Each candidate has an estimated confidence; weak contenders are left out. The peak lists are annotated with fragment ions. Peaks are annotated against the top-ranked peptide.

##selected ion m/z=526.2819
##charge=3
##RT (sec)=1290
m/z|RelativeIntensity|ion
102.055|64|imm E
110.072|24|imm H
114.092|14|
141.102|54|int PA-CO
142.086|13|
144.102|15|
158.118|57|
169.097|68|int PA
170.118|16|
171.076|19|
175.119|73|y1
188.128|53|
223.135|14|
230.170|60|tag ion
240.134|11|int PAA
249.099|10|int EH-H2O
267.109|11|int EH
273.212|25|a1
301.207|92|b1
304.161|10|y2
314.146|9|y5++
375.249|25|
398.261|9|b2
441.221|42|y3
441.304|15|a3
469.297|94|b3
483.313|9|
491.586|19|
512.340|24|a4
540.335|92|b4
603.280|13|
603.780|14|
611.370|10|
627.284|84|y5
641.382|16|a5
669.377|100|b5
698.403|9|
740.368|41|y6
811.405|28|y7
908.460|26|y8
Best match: (tmt)-APAAEPAIGEHER - 99%
Mods: a TMT 6/10/11-plex tag on the N-terminus
Monoisotopic mass: 1575.8208 Da
Error: +1.9 ppm
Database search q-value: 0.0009
Protein match: CCAAT/enhancer-binding protein beta (Cebpb, P28033)
Neutral mass: 1575.824 Da
Residues whose order the peaks leave open: G9-E10

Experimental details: Taxonomy: Mus musculus. Conditions of this sample: strain: C57BL/6 background; material: tibialis anterior muscle; health: mixed: healthy and Duchenne muscular dystrophy models; multiplexed genotypes: wild type, mdx, mdx52 (3 mice each); fraction: IEF fraction 68. Cleavage enzyme: trypsin. The spectra come from Q Exactive, and fragmentation was by HCD.